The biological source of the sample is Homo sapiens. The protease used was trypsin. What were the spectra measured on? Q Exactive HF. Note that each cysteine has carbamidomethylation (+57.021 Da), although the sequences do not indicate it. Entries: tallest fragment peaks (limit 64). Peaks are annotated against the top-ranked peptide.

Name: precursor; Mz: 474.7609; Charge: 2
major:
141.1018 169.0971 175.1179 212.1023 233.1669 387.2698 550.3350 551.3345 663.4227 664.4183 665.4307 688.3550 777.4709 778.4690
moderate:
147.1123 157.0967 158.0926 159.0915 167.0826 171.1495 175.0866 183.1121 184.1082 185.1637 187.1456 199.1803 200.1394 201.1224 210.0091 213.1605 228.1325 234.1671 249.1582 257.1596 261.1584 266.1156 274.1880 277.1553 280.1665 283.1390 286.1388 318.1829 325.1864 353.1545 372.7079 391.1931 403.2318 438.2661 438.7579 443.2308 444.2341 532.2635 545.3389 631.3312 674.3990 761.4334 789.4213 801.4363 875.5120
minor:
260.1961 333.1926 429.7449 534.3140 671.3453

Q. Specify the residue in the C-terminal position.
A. R, that is, arginine.

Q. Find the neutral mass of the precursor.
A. A neutral mass of 947.507 Da follows from (m/z − 1.00728) × 2.

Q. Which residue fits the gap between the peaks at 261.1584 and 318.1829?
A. The separation is 57.0245, consistent with glycine (G) at residue mass 57.0215.

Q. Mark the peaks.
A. 175.1179: y1 +R, 403.2318: y3 +VE, 532.2635: y4 +E, 631.3312: y5 +V, 688.3550: y6 +G, 801.4363: y7 +L, 261.1584: b2 +FL, 318.1829: b3 +G, 158.0926: y1-NH3, 671.3453: y6-NH3, 233.1669: a2, 286.1388: int. GVE

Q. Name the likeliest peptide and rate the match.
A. FLGVEVER
Reliability: high, 99%
Could also be: none in contention